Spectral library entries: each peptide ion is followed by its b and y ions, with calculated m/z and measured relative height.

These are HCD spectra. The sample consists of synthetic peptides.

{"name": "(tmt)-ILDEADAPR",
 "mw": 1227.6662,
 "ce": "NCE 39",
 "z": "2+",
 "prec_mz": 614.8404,
 "MZ": [175.119,272.172,343.209,343.254,456.338,458.236,529.273,571.365,658.315,700.408,771.445,773.342,886.472,957.509],
 "intensity": [260,130,999,260,100,20,90,280,190,120,60,50,450,70],
 "annotation": ["y1","y2","y3","b1","b2","y4","y5","b3","y6","b4","b5","y7","b6","b7"]}

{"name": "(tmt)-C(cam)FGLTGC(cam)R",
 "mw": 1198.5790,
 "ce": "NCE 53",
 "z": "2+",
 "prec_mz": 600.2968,
 "MZ": [175.119,335.150,390.201,392.171,493.219,537.269,594.291,606.303,663.324,707.375,810.393],
 "intensity": [659,70,999,80,50,320,649,20,40,80,30],
 "annotation": ["y1","y2","b1","y3","y4","b2","b3","y5","y6","b4","y7"]}

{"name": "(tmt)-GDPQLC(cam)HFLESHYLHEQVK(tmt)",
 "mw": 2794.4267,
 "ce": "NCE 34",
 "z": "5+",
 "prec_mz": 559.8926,
 "MZ": [287.192,376.276,402.219,428.242,435.256,457.252,475.344,491.798,499.271,500.267,519.255,573.329,592.790,603.403,627.330,632.670,641.859,642.984,649.332,685.375,713.853,732.445,740.414,749.896,757.369,806.438,825.898,869.504,879.972,900.445,982.588],
 "intensity": [20,829,999,30,200,30,370,40,80,20,150,90,110,180,320,90,60,40,70,90,70,150,90,40,50,80,40,100,100,70,30],
 "annotation": ["b1","y1","b2","y8(3+)","y5(2+)","y9(3+)","y2","y6(2+)","b3","y10(3+)","b7(2+)","y7(2+)","b8(2+)","y3","b4","y13(3+)","y8(2+)","b14(3+)","b9(2+)","y9(2+)","b10(2+)","y4","b5","y10(2+)","b11(2+)","y11(2+)","b12(2+)","y5","y12(2+)","b6","y6"]}

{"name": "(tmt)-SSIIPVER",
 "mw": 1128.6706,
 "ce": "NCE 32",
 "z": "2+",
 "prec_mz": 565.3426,
 "MZ": [175.119,304.162,317.202,404.234,500.283,517.318,613.367,630.402,726.451,727.455,813.483,826.524,955.566],
 "intensity": [859,40,120,160,220,500,120,999,60,80,170,170,330],
 "annotation": ["y1","y2","b1","b2","y4","b3","y5","b4","y6","b5","y7","b6","b7"]}

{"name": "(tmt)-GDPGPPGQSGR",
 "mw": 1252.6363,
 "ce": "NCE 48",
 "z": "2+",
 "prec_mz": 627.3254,
 "MZ": [175.119,232.140,287.192,402.219,447.231,504.252,556.293,601.305,653.346,698.358,755.379,807.420,852.432],
 "intensity": [210,70,150,949,30,40,609,120,40,130,50,40,999],
 "annotation": ["y1","y2","b1","b2","y4","y5","b4","y6","b5","y7","y8","b7","y9"]}

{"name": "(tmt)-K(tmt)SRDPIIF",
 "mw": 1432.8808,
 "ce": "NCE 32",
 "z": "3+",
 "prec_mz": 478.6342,
 "MZ": [166.086,279.170,337.734,392.254,415.784,473.298,489.307,521.824,578.366,634.908,847.467],
 "intensity": [270,140,10,30,50,629,80,110,999,340,20],
 "annotation": ["y1","y2","b2(2+)","y3","b3(2+)","b4(2+)","y4","b5(2+)","b6(2+)","b7(2+)","y7"]}

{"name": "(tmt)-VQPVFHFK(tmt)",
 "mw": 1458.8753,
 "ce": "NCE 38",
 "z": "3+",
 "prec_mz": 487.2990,
 "MZ": [329.239,330.705,376.276,404.239,457.297,469.276,502.300,523.344,554.350,653.418,660.403,800.487,807.471,1003.593],
 "intensity": [180,260,380,40,999,30,30,839,80,330,230,210,110,10],
 "annotation": ["b1","y3(2+)","y1","y4(2+)","b2","b6(2+)","y6(2+)","y2","b3","b4","y3","b5","y4","y6"]}

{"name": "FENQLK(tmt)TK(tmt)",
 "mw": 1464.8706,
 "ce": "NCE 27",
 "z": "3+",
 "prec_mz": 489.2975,
 "MZ": [277.118,376.276,391.161,417.794,474.336,477.323,495.285,519.220,538.366,595.387,632.304,659.908],
 "intensity": [220,110,50,619,529,280,40,60,240,999,30,160],
 "annotation": ["b2","y1","b3","y3(2+)","y4(2+)","y2","b6(2+)","b4","y5(2+)","y6(2+)","b5","y7(2+)"]}

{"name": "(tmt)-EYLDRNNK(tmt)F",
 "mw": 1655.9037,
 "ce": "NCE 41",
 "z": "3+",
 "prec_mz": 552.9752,
 "MZ": [166.086,359.213,453.748,454.269,511.783,522.276,523.344,567.791,635.360,637.387,649.856,750.387,906.488,1134.574],
 "intensity": [30,260,60,220,20,420,120,30,190,120,140,999,20,50],
 "annotation": ["y1","b1","b5(2+)","y5(2+)","y6(2+)","b2","y2","b7(2+)","b3","y3","y8(2+)","b4","b5","b7"]}

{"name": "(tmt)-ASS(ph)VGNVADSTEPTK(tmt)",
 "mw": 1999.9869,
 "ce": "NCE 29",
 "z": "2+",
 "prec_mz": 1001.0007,
 "MZ": [301.207,376.276,388.239,477.323,555.238,574.376,654.306,703.419,711.328,804.466,825.371,891.498,924.439,995.476,1006.525,1077.562,1110.503,1176.631,1290.674,1347.695,1427.625,1446.764],
 "intensity": [210,290,140,30,30,999,20,100,60,70,70,579,140,120,140,200,190,70,40,160,70,90],
 "annotation": ["b1","y1","b2","y2","b3","y3","b4","y4","b5","y5","b6","y6","b7","b8","y7","y8","b9","y9","y10","y11","b12","y12"]}

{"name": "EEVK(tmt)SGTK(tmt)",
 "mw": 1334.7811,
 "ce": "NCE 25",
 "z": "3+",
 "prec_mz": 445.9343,
 "MZ": [259.092,358.213,376.276,401.729,430.240,477.323,489.821,534.345,539.355,603.877,621.377,715.419],
 "intensity": [190,90,410,170,180,390,450,559,220,70,999,150],
 "annotation": ["b2","b4(2+)","y1","b5(2+)","b6(2+)","y2","y5(2+)","y3","y6(2+)","y7(2+)","y4","b4"]}

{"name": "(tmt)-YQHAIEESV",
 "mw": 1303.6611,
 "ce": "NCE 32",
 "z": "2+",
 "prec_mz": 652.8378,
 "MZ": [118.086,205.118,334.161,365.198,393.234,421.740,463.203,486.261,521.292,550.782,576.288,594.298,658.351,729.388,842.472,971.515,1100.557],
 "intensity": [30,120,20,999,30,350,20,609,130,460,20,200,180,280,160,60,20],
 "annotation": ["y1","y2","y3","b4(2+)","b1","b5(2+)","y4","b6(2+)","b2","b7(2+)","y5","b8(2+)","b3","b4","b5","b6","b7"]}

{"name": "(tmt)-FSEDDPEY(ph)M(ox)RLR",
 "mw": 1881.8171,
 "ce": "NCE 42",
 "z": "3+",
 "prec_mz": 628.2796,
 "MZ": [175.119,222.656,288.203,296.173,377.239,417.688,444.304,464.271,530.736,593.313,708.340,823.367,834.369,963.412,1049.463],
 "intensity": [360,50,170,20,290,30,50,200,170,210,470,999,10,20,30],
 "annotation": ["y1","y3(2+)","y2","y4(2+)","b1","y5(2+)","y3","b2","y7(2+)","b3","b4","b5","y5","y6","b7"]}